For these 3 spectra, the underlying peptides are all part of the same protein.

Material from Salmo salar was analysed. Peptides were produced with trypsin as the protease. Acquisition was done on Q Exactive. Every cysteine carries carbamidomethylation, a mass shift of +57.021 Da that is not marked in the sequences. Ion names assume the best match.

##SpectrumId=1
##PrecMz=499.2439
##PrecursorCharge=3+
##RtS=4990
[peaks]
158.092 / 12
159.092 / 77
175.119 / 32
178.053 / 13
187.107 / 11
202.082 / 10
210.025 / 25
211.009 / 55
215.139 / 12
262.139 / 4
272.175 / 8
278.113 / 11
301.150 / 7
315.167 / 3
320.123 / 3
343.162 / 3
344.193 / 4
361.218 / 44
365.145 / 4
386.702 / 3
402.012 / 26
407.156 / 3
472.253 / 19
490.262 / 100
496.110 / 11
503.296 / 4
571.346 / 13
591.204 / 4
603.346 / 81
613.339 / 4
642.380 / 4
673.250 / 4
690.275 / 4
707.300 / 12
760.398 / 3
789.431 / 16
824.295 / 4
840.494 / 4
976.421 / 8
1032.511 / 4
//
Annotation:
* 158.09 = y1-NH3
* 159.09 = Imm-W
* 175.12 = y1
* 187.11 = b2
* 202.08 = SN internal
* 278.11 = NY internal
* 301.15 = b3
* 344.19 = y3-NH3
* 361.22 = y3
* 365.15 = SNY internal
* 386.70 = y6-NH3^2
* 407.16 = YNE internal
* 472.25 = y4-H2O
* 490.26 = y4
* 603.35 = y5
* 690.28 = b6-NH3
* 707.30 = b6
* 789.43 = y6
* 1032.51 = y8
ID: VSNYNEWIESVR, probability 99%

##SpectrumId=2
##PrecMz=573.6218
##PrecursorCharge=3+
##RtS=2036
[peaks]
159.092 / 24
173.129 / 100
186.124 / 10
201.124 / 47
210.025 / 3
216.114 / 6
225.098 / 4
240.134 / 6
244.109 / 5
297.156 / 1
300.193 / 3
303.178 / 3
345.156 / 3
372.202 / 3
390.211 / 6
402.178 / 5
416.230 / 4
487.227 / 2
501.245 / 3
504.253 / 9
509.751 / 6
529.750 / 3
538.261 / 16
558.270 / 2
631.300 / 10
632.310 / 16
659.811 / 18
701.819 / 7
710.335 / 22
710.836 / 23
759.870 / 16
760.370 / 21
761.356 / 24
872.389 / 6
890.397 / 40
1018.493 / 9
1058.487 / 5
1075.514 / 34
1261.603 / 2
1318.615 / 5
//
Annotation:
* 159.09 = Imm-W
* 173.13 = a2
* 186.12 = GK internal
* 201.12 = b2
* 216.11 = GW-CO internal
* 244.11 = GW internal
* 300.19 = b3
* 303.18 = y2
* 345.16 = TGW internal
* 372.20 = y3-H2O
* 390.21 = y3
* 402.18 = TGWG internal
* 487.23 = y4-NH3
* 501.25 = WGKE internal
* 504.25 = y4
* 509.75 = y8^2
* 529.75 = y9-NH3^2
* 538.26 = y9^2
* 631.30 = y10^2
* 632.31 = y5
* 659.81 = y11^2
* 701.82 = y12-NH3^2
* 710.34 = y12^2
* 710.84 = y12^2 M+1
* 759.87 = y13^2
* 760.37 = y13^2 M+1
* 761.36 = y6
* 872.39 = y7-H2O
* 890.40 = y7
* 1018.49 = y8
* 1058.49 = y9-NH3
* 1075.51 = y9
* 1261.60 = y10
* 1318.62 = y11
ID: TVVTGWGKEEQNSQR, probability 99%

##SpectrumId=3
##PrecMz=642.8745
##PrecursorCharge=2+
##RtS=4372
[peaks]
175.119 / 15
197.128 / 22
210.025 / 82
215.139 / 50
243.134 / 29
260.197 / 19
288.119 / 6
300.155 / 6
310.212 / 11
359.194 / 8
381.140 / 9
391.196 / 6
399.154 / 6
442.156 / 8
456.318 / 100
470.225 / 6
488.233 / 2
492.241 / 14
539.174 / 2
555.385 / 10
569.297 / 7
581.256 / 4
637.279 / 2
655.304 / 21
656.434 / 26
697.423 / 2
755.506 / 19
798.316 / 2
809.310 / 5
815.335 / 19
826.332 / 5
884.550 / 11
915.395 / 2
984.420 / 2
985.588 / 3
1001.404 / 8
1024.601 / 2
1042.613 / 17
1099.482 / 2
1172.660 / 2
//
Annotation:
* 197.13 = VP internal
* 215.14 = a2
* 243.13 = b2
* 260.20 = y2
* 288.12 = EGT internal
* 300.16 = b3
* 310.21 = PVI internal
* 456.32 = y4
* 555.39 = y5
* 656.43 = y6
* 755.51 = y7
* 884.55 = y8
* 985.59 = y9
* 1024.60 = y10-H2O
* 1042.61 = y10
ID: LEGTEVTVPVIK, probability 99%
Probably co-isolated: NPDNDVNGPWCYTTDR [z=3] - y1 175.12, y3 391.20, y4 492.24, y5 655.30, y6 815.34, b8 826.33

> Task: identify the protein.
Vitamin K-dependent protein C (proc, A0A1S3LUK3).

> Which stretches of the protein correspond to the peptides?
LEGTEVTVPVIK (255-266), TVVTGWGKEEQNSQR (319-333), VSNYNEWIESVR (416-427).

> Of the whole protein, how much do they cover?
9% (39 of 429 residues).